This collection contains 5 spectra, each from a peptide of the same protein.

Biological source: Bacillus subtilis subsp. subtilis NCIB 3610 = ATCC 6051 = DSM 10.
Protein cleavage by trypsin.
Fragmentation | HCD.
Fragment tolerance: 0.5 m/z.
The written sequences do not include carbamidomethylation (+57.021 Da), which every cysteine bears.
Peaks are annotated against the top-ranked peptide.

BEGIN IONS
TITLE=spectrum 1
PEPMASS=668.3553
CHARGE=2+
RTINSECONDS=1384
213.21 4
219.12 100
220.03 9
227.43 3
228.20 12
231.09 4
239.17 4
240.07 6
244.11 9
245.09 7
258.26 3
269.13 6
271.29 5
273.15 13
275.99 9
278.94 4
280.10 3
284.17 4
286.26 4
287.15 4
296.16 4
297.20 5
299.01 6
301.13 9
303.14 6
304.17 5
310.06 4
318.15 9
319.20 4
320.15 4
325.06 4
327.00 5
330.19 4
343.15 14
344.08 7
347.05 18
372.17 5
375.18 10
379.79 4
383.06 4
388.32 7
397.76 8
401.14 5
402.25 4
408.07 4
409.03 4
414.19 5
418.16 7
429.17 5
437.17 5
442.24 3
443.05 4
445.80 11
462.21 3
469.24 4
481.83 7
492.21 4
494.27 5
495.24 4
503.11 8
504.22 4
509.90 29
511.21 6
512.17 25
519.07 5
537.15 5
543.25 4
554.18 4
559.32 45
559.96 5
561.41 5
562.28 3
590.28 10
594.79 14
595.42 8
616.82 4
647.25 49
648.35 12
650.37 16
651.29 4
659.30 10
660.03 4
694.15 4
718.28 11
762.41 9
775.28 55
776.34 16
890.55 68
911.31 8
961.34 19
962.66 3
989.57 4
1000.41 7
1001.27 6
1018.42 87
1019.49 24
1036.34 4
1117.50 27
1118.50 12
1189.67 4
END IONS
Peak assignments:
303.14 → y2+ +RK
503.11 → y4+ +TV
590.28 → y5+ +S
647.25 → y6+ +G
718.28 → y7+ +A
775.28 → y8+ +G
890.55 → y9+ +D
445.80 → y9++
961.34 → y10+ +A
1018.42 → y11+ +G
509.90 → y11++
1117.50 → y12+ +V
559.32 → y12++
594.79 → y13++ +A
219.12 → b2+ +FA
318.15 → b3+ +V
375.18 → b4+ +G
1000.41 → y11-H2O+
543.25 → b6-H2O+
347.05 → a4+
418.16 → a5+
659.30 → parent-H2O++
648.35 → y6+ 13C
776.34 → y8+ 13C
1019.49 → y11+ 13C
1118.50 → y12+ 13C
Best candidate: FAVGADGAGSTVRK (99%)

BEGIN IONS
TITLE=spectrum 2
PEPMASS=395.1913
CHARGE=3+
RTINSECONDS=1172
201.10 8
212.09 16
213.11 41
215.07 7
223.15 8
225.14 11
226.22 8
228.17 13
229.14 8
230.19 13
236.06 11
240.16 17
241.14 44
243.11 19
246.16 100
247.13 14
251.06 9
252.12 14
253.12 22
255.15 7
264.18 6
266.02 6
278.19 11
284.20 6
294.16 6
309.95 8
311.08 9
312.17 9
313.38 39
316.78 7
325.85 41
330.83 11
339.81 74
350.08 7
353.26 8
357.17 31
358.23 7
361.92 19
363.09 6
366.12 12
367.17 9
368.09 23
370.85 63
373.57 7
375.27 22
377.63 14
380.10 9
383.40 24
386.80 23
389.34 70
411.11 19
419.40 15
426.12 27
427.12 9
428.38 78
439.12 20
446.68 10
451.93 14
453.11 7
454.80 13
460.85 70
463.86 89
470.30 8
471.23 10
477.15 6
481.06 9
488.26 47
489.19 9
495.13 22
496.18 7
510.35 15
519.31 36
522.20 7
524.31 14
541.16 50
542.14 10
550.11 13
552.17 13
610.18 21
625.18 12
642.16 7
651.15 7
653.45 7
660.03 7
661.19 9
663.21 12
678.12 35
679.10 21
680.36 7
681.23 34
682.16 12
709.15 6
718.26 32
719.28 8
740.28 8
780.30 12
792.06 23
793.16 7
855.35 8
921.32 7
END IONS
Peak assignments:
246.16 → y2+ +VK
375.27 → y3+ +E
488.26 → y4+ +I
313.38 → y5++ +H
740.28 → y6+ +D
370.85 → y6++
855.35 → y7+ +D
428.38 → y7++
463.86 → y8++ +A
519.31 → b9++
228.17 → y2-H2O+
240.16 → b2-H2O+
311.08 → b3-H2O+
426.12 → b4-H2O+
921.32 → b8-NH3+
460.85 → b8-H2O++
230.19 → a2+
389.34 → parent-H2O+++
427.12 → b4-H2O+ 13C
489.19 → y4+ 13C
Best candidate: QEADDHIEVK (99%)

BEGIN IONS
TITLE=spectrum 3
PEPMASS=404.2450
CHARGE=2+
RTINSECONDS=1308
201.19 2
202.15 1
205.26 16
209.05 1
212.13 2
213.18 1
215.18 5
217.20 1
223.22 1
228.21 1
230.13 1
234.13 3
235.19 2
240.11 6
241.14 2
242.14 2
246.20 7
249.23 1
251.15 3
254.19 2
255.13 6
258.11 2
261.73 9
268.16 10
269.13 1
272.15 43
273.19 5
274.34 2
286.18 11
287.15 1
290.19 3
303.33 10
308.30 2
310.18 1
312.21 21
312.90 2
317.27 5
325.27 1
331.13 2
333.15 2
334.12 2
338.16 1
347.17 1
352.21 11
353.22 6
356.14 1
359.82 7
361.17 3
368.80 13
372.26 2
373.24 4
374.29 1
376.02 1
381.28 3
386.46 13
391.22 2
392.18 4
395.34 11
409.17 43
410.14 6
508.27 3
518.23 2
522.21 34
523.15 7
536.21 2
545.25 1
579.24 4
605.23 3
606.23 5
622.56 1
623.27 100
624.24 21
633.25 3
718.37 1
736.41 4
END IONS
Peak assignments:
272.15 → y2+ +PR
409.17 → y3+ +H
522.21 → y4+ +L
261.73 → y4++
623.27 → y5+ +T
312.21 → y5++
736.41 → y6+ +L
368.80 → y6++
286.18 → b3+ +ALT
633.25 → b6+ +LHP
255.13 → y2-NH3+
392.18 → y3-NH3+
303.33 → y5-H2O++
268.16 → b3-H2O+
381.28 → b4-H2O+
508.27 → a5+
395.34 → parent-H2O++
410.14 → y3+ 13C
523.15 → y4+ 13C
624.24 → y5+ 13C
Best candidate: ALTLHPR (99%)

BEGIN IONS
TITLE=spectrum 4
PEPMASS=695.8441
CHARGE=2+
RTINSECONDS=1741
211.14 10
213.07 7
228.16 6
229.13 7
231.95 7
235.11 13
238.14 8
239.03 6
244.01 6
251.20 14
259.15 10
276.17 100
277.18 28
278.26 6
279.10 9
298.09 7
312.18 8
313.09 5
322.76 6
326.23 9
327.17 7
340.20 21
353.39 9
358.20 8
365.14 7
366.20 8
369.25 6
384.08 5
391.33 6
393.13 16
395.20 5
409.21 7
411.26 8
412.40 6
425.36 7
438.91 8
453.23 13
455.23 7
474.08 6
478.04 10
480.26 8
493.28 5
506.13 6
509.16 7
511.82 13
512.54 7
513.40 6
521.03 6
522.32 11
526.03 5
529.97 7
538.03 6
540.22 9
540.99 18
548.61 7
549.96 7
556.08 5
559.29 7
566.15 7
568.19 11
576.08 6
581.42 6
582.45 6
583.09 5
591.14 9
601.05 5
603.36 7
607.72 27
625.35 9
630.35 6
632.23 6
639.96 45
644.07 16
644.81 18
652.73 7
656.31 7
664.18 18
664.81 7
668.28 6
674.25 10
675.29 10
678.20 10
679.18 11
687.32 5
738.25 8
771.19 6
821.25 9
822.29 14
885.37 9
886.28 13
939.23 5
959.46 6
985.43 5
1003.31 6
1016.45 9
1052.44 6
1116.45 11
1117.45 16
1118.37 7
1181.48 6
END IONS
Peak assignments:
276.17 → y2+ +TR
391.33 → y3+ +D
738.25 → y6+ +SM[+15.9949]L
885.37 → y7+ +F
511.82 → y8++ +H
540.22 → y9++ +G
211.14 → b2+ +IP
312.18 → b3+ +T
369.25 → b4+ +G
506.13 → b5+ +H
259.15 → y2-NH3+
Best candidate: IPTGHFSM[+15.9949]LDTR (99%)

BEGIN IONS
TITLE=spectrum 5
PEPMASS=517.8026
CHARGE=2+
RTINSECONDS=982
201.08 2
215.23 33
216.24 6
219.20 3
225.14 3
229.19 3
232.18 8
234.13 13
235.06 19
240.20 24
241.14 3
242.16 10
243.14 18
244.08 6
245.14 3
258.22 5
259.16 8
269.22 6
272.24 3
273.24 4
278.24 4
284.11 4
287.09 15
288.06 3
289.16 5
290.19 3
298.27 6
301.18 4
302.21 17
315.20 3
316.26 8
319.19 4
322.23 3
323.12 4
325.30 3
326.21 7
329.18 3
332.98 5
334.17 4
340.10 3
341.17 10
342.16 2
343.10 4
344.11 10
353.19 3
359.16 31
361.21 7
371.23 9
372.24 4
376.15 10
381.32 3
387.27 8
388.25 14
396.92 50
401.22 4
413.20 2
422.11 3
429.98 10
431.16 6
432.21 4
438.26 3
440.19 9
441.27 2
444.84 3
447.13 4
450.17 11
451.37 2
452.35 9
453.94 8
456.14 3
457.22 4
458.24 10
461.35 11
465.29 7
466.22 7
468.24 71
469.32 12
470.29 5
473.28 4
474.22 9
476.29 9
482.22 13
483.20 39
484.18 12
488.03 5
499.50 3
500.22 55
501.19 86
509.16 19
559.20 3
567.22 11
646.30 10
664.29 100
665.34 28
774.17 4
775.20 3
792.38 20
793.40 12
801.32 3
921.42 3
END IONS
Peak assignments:
234.13 → y2+ +SK
567.22 → y5+ +VPH
664.29 → y6+ +P
792.38 → y7+ +K
396.92 → y7++
921.42 → y8+ +E
461.35 → y8++
243.14 → b2+ +LE
801.32 → b7+
215.23 → a2+
343.10 → a3+
440.19 → a4+
371.23 → b3+ or y3+
450.17 → b4-H2O+ or y4-H2O+
468.24 → y4+ or b4+
646.30 → b6-H2O+ or y6-H2O+
665.34 → y6+ 13C
793.40 → y7+ 13C
Best candidate: LEKPVPHSK (99%)

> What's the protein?
Uncharacterized aromatic compound monooxygenase YhjG (yhjG, O07561).

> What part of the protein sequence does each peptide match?
LEKPVPHSK (36-44), ALTLHPR (45-51), IPTGHFSMLDTR (72-83), FAVGADGAGSTVRK (153-166), QEADDHIEVK (431-440).

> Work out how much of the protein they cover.
10% (52 of 499 residues).